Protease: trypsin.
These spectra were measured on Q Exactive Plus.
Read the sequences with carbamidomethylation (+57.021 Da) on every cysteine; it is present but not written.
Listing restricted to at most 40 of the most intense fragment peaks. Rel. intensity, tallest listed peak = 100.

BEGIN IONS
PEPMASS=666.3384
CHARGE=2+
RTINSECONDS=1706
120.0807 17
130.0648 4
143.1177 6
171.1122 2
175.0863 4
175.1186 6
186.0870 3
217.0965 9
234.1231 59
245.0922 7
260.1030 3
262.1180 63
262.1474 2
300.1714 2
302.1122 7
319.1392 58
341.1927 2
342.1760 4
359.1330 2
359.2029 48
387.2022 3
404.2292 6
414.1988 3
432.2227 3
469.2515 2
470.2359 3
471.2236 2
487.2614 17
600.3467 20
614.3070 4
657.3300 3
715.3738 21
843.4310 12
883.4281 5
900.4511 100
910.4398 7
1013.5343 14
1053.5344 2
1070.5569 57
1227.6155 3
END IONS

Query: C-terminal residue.
Arginine, symbol R.

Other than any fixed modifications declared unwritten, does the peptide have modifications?
No, there is none to report.

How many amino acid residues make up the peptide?
12 residues in total.

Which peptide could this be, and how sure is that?
NFGIGQDIQPSR
Probability: 0.99

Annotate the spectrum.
{"120.08": "immonium F", "143.12": "int GI-CO", "171.11": "int GI", "175.12": "y_1", "186.09": "int GQ", "234.12": "a_2", "245.09": "b_2-NH3", "262.12": "b_2", "262.15": "y_2", "302.11": "b_3-NH3", "319.14": "b_3", "341.19": "y_3-H2O", "342.18": "y_3-NH3", "359.20": "y_3", "404.23": "a_4", "414.20": "int IGQD", "432.22": "b_4", "469.25": "y_4-H2O", "470.24": "y_4-NH3", "487.26": "y_4", "600.35": "y_5", "657.33": "prec-H2O++", "715.37": "y_6", "843.43": "y_7", "883.43": "y_8-NH3", "900.45": "y_8", "1013.53": "y_9", "1053.53": "y_10-NH3", "1070.56": "y_10"}

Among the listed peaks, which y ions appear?
y1, y2, y3, y4, y5, y6, y7, y8, y9 and y10.

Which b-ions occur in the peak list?
b2, b3 and b4.

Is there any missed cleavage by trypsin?
No site was missed.

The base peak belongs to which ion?
Identity of m/z 900.4511: y_8 - the last 8 residues (GQDIQPSR), charge 1+.